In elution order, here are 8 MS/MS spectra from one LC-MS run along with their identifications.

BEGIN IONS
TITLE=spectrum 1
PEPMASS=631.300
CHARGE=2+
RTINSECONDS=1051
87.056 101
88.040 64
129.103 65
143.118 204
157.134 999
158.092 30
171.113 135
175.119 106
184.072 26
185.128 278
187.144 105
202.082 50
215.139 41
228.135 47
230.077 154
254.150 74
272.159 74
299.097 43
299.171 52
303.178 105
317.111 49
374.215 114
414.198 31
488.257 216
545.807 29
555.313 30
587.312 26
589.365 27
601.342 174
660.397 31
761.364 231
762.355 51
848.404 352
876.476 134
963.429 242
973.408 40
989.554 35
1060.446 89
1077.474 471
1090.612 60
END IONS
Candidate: AINDSC(+57.02)LNAGAR, probability 0.99
Chemical formula: C49H84N18O19S | Calculated monoisotopic mass: 1260.5881 Da | Backbone bonds with an ion: 8 of 11
Peak annotations: 175.12: y1, 303.18: y3, 374.22: y4, 488.26: y5, 601.34: y6, 848.40: y8, 963.43: y9, 1077.47: y10, 185.13: b2, 299.17: b3, 414.20: b4, 158.09: y1-NH3, 1060.45: y10-NH3, 157.13: a2, 202.08: int(ND-CO), 228.14: int(IN), 230.08: int(ND), 299.10: int(NDS-H2O), 317.11: int(NDS), 87.06: imm(N), 88.04: imm(D)

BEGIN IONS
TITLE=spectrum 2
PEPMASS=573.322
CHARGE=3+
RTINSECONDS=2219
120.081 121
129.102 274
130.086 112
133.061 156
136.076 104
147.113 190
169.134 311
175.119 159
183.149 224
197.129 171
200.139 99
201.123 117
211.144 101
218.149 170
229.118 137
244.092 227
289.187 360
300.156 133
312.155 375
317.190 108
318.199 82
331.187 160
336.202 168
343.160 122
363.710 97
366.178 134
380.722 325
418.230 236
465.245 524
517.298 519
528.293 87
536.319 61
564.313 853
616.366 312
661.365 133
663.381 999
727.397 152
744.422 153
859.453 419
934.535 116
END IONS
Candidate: VVHEVVPVDQVVEAAK, probability 0.99
Chemical formula: C77H128N20O24 | Calculated monoisotopic mass: 1716.9410 Da | Backbone bonds with an ion: 13 of 15
Peak annotations: 147.11: y1, 218.15: y2, 289.19: y3, 418.23: y4, 517.30: y5, 616.37: y6, 744.42: y7, 859.45: y8, 528.29: y10^2+, 336.20: b3, 465.25: b4, 564.31: b5, 663.38: b6, 380.72: b7^2+, 129.10: y1-H2O, 130.09: y1-NH3, 200.14: y2-H2O, 201.12: y2-NH3, 727.40: y7-NH3, 363.71: y7-H2O^2+, 536.32: a5, 169.13: int(VP-CO), 197.13: int(VP), 229.12: int(EV), 244.09: int(DQ), 300.16: int(VEA), 312.16: int(PVD), 343.16: int(VDQ), 366.18: int(VHE)

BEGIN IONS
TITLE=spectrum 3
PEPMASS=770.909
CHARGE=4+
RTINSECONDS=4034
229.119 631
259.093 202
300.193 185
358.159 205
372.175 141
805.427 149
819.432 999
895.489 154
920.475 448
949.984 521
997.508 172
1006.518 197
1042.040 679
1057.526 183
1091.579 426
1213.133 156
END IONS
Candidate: TVVEVEELVAIGELDKDAIHTPGIYVDR, probability 0.90
Chemical formula: C137H222N34O46 | Calculated monoisotopic mass: 3079.6077 Da | Backbone bonds with an ion: 8 of 27
Peak annotations: 819.43: y7, 920.48: y8, 1057.53: y9, 949.98: y17^2+, 1006.52: y18^2+, 1042.04: y19^2+, 1091.58: y20^2+, 300.19: b3, 997.51: y18-H2O^2+, 229.12: int(VE), 259.09: int(EE), 358.16: int(EVE), 372.18: int(EEL)

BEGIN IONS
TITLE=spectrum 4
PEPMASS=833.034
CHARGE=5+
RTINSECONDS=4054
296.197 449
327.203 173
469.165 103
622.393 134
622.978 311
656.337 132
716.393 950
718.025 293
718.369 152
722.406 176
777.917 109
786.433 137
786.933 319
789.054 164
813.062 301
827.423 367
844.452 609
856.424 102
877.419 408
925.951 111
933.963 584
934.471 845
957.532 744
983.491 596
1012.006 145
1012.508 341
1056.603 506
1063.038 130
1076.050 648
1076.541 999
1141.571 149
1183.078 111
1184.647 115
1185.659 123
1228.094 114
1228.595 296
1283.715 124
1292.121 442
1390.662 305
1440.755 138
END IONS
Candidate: KFYEVHAERPFYGELVGQMTAEPVVVQVLQGDNAVLK, probability 0.90
Chemical formula: C190H294N48O55S | Calculated monoisotopic mass: 4160.1405 Da | Backbone bonds with an ion: 9 of 36
Peak annotations: 716.39: y7, 844.45: y8, 957.53: y9, 1056.60: y10, 877.42: b14^2+, 933.96: b15^2+, 622.98: b15^3+, 983.49: b16^2+, 1012.01: b17^2+, 1292.12: b22^2+, 827.42: y8-NH3, 1183.08: b20-H2O^2+, 296.20: int(PVV), 327.20: int(VVQ), 622.39: int(PVVVQV), 934.47: b15^2+ 13C, 1012.51: b17^2+ 13C

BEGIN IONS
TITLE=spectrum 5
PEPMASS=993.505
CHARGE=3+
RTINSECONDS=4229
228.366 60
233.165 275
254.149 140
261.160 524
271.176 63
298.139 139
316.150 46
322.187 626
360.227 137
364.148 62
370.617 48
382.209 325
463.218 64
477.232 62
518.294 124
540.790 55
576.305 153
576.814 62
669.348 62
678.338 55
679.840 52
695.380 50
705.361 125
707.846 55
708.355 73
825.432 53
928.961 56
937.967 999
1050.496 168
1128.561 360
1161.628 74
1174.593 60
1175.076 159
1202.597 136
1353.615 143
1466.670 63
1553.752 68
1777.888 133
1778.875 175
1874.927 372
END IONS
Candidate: LFVTDFPGVQPPTLITSDHEAIYDFR, probability 0.90
Chemical formula: C139H204N32O41 | Calculated monoisotopic mass: 2977.4862 Da | Backbone bonds with an ion: 10 of 25
Peak annotations: 322.19: y2, 1050.50: y8, 1353.62: y11, 1466.67: y12, 1777.89: y15, 1874.93: y16, 937.97: y16^2+, 1128.56: y20^2+, 261.16: b2, 360.23: b3, 576.31: b5, 928.96: y16-H2O^2+, 705.36: b6-H2O, 233.17: a2, 254.15: int(PGV), 298.14: int(VTD-H2O), 316.15: int(VTD), 364.15: int(TDF), 382.21: int(PGVQ), 463.22: int(FVTD), 477.23: int(EAIY)

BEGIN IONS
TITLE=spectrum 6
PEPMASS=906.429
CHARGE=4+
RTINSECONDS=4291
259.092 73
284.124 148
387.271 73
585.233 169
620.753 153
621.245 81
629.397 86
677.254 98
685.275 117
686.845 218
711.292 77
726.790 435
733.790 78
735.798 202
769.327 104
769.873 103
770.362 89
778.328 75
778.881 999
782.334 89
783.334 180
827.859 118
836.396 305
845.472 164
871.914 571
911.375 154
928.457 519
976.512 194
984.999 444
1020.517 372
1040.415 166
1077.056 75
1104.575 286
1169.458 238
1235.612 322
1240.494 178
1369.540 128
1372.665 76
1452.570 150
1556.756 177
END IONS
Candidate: VDEHTEAEEEAETLALLADPSHMQMSELELVR, probability 0.99
Chemical formula: C152H244N40O58S2 | Calculated monoisotopic mass: 3621.6815 Da | Backbone bonds with an ion: 21 of 31
Peak annotations: 387.27: y3, 629.40: y5, 845.47: y7, 976.51: y8, 1104.58: y9, 1235.61: y10, 1372.67: y11, 686.85: y11^2+, 1556.76: y13, 778.88: y13^2+, 836.40: y14^2+, 871.91: y15^2+, 928.46: y16^2+, 985.00: y17^2+, 1020.52: y18^2+, 1077.06: y19^2+, 711.29: b6, 782.33: b7, 911.38: b8, 1040.42: b9, 1169.46: b10, 585.23: b10^2+, 1240.49: b11, 620.75: b11^2+, 1369.54: b12, 685.28: b12^2+, 735.80: b13^2+, 827.86: b15^2+, 769.87: y13-H2O^2+, 770.36: y13-NH3^2+, 1452.57: b13-H2O, 726.79: b13-H2O^2+, 783.33: b14-H2O^2+, 259.09: int(EE), 284.12: int(ADP)

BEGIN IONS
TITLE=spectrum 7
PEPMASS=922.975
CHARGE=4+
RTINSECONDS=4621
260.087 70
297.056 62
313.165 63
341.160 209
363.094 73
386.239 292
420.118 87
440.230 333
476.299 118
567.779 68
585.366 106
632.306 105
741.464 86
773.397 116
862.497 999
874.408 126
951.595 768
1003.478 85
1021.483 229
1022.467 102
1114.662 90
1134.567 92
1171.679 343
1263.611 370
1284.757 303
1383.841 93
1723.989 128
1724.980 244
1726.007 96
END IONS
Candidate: IIGSTDTEGFIEVAC(+57.02)SDGLPGWVLGYPIGVAKPAAK, probability 0.90
Chemical formula: C168H262N40O51S | Calculated monoisotopic mass: 3687.8858 Da | Backbone bonds with an ion: 13 of 35
Peak annotations: 386.24: y4, 585.37: y6, 741.46: y8, 951.60: y10, 476.30: y10^2+, 1114.66: y11, 1171.68: y12, 1284.76: y13, 1383.84: y14, 1723.99: y17, 862.50: y17^2+, 874.41: b9, 1021.48: b10, 1134.57: b11, 1263.61: b12, 1003.48: b10-H2O, 260.09: int(SDG), 341.16: int(PGW), 363.09: int(C(+57.02)SD), 420.12: int(C(+57.02)SDG), 440.23: int(PGWV), 1724.98: y17 13C

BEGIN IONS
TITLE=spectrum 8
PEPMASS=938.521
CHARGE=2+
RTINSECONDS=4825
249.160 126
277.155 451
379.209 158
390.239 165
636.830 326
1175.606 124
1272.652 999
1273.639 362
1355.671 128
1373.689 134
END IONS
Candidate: LYLITPPALTDLADFGR, probability 0.90
Chemical formula: C88H138N20O25 | Calculated monoisotopic mass: 1875.0142 Da | Backbone bonds with an ion: 5 of 16
Peak annotations: 379.21: y3, 1175.61: y11, 1272.65: y12, 636.83: y12^2+, 277.16: b2, 390.24: b3, 249.16: a2

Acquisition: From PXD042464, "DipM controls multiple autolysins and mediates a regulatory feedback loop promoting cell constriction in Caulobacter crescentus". Taxon: Caulobacter vibrioides. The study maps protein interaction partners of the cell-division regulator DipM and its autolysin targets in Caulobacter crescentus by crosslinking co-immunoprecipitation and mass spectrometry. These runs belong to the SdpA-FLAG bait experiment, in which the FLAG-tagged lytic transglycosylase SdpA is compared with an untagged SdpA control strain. The sample: strain: NA1000 derivative; material: cells; extract: anti-FLAG co-immunoprecipitation after formaldehyde crosslinking. Digest: trypsin. Mass spectrometer Q Exactive Plus, fragmentation HCD.